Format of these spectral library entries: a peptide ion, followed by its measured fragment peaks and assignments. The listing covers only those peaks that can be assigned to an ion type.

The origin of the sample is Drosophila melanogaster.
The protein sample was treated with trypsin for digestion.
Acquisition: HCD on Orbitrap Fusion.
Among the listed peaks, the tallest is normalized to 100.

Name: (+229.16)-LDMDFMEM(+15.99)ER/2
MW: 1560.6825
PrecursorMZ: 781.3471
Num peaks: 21
120.081 10 Imm-F
158.092 6 y1-NH3
175.119 32 y1
230.170 78 tag ion
304.161 6 y2
315.259 11 a1
343.254 13 b1
387.198 12 y3-CH4SO
458.281 34 b2
589.322 6 b3
704.349 53 b4
749.349 100 p-CH4SO(2+)
794.350 38 y6-CH4SO
823.423 12 a5
851.417 29 b5
909.378 4 y7-CH4SO
982.458 14 b6
1040.418 24 y8-CH4SO
1083.505 6 a7
1111.500 13 b7
1155.445 13 y9-CH4SO
ID confidence: 98%

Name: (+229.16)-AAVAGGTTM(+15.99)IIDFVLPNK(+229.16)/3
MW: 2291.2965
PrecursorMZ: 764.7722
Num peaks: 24
120.081 18 Imm-F
183.149 6 int. LP-CO
211.144 7 int. LP
229.118 4 int. ID
230.170 38 tag ion
263.103 6 int. DF
294.189 6 y3(2+)
301.207 3 b1
372.244 6 b2
376.275 51 y1
471.313 11 b3
490.318 12 y2
542.349 12 b4
587.371 100 y3
599.370 6 b5
656.392 9 b6
700.455 25 y4
757.441 14 b7
799.520 6 y5
840.477 12 b8-H2O
858.488 9 b8
1005.523 21 b9
1061.615 3 y7
1118.608 5 b10
ID confidence: 99%

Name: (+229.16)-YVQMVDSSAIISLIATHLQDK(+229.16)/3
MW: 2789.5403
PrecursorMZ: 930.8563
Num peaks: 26
136.076 10 Imm-Y
201.123 13 int. IS
230.170 84 tag ion
365.239 6 a1
376.275 100 y1
393.234 14 b1
435.255 8 y5(2+)
491.302 17 y2
492.302 17 b2
619.361 38 y3
620.361 44 b3
732.445 34 y4
751.400 39 b4
850.467 21 b5
869.503 25 y5
965.496 21 b6
970.550 21 y6
1041.589 25 y7
1052.523 9 b7
1121.547 10 b8-H2O
1139.558 13 b8
1154.672 11 y8
1192.586 10 b9-H2O
1210.598 32 b9
1323.680 18 b10
1354.787 9 y10
ID confidence: 99%

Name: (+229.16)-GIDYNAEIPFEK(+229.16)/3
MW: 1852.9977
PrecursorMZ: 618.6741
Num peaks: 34
120.081 7 Imm-F
136.076 18 Imm-Y
201.087 4 int. AE
217.133 23 int. PF-CO
230.170 34 tag ion
245.128 8 int. PF
250.118 2 int. YN-CO
278.113 5 int. YN
287.191 6 b1
372.280 6 a2
374.171 2 int. PFE
375.223 17 y4(2+)
376.275 49 y1
400.275 12 b2
487.308 6 a3
505.318 50 y2
515.302 71 b3
650.371 3 a4
652.387 47 y3
678.366 36 b4
731.430 2 y4-H2O
749.439 100 y4
764.414 6 a5
792.409 54 b5
835.451 12 a6
862.525 2 y5
863.446 35 b6
964.494 17 a7
975.460 3 b7-NH3
992.488 64 b7
1077.577 3 a8
1078.579 3 a8+i
1105.573 4 b8
1106.575 4 b8+i
ID confidence: 99%

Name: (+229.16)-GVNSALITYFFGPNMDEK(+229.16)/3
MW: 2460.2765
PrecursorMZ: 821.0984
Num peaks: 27
120.081 41 Imm-F
136.076 38 Imm-Y
197.128 15 int. IT-H2O
212.103 11 int. PN
215.139 8 int. IT
230.170 52 tag ion
376.275 64 y1
487.308 6 y2-H2O
500.303 7 b3
505.318 42 y2
569.325 6 b4-H2O
587.335 21 b4
620.345 33 y3
630.377 11 a5
658.372 85 b5
743.462 9 a6
751.386 21 y4
771.456 100 b6
865.429 12 y5
884.540 31 b7
962.482 29 y6
967.577 39 b8-H2O
985.588 24 b8
1019.503 35 y7
1130.642 6 b9-H2O
1131.642 7 b9-H2O+i
1166.571 14 y8
ID confidence: 99%

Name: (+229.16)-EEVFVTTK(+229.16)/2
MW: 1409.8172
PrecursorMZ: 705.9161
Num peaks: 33
120.081 3 Imm-F
201.124 2 int. VT
219.149 3 int. VF-CO
229.119 2 int. EV
230.171 96 tag ion
247.145 3 int. VF
331.219 28 a1
359.214 45 b1
376.188 3 int. EVF
376.277 39 y1
459.314 2 y2-H2O
460.262 26 a2
477.325 34 y2
488.257 100 b2
559.331 23 a3
560.362 3 y3-H2O
578.373 64 y3
587.326 68 b3
659.432 1 y4-H2O
677.442 34 y4
696.914 9 p-H2O(2+)
734.395 72 b4
805.469 8 a5
824.512 37 y5
833.464 40 b5
906.518 1 a6
916.502 5 b6-H2O
923.580 14 y6
934.512 13 b6
1017.550 3 b7-H2O
1034.615 2 y7-H2O
1035.561 3 b7
1052.625 9 y7
ID confidence: 99%